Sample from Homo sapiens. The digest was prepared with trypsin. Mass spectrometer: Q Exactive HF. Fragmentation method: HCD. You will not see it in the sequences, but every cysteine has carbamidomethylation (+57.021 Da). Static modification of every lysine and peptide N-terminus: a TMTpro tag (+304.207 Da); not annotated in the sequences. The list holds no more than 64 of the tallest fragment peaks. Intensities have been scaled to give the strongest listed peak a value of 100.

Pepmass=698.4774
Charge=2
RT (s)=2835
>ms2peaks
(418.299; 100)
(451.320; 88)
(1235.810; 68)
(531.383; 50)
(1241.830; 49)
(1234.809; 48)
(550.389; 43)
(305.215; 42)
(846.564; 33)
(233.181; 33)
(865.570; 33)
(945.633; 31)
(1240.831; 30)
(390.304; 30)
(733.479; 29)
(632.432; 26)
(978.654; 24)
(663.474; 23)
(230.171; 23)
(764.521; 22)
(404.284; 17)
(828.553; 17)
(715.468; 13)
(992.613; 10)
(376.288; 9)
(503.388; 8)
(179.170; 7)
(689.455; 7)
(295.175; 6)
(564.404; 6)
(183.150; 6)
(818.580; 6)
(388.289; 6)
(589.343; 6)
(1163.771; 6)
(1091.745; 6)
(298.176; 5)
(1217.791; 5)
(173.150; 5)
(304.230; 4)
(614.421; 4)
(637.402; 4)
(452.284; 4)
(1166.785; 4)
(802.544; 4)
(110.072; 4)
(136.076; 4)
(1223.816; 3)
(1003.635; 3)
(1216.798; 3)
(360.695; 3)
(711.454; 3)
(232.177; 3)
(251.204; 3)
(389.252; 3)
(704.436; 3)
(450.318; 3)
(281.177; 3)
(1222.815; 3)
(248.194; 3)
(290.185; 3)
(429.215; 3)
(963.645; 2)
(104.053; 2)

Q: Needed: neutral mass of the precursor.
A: Neutral mass = 2 × (m/z − 1.00728) = 1394.940 Da.

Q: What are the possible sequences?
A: LITTLVK
Posterior probability: 85%
Competing matches: LLTTLVK 10%
Mass alone cannot separate the I and L versions.

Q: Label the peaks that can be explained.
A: b1 at 418.299, y1 at 451.320, b2 at 531.383, y2 at 550.389, cleaved tag at 305.215, b5 at 846.564, y5 at 865.570, b6 at 945.633, a1 at 390.304, b4 at 733.479, b3 at 632.432, y6 at 978.654, y3 at 663.474, y4 at 764.521, b5-H2O at 828.553, b4-H2O at 715.468, a2 at 503.388, b3-H2O at 614.421

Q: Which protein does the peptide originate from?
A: Nucleoporin NUP188 (NUP188, Q5SRE5), residues 686 to 692; it is shared, with other genes numbering 1.

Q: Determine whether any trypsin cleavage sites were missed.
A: None present.

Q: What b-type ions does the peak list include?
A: b1, b2, b3, b4, b5 and b6.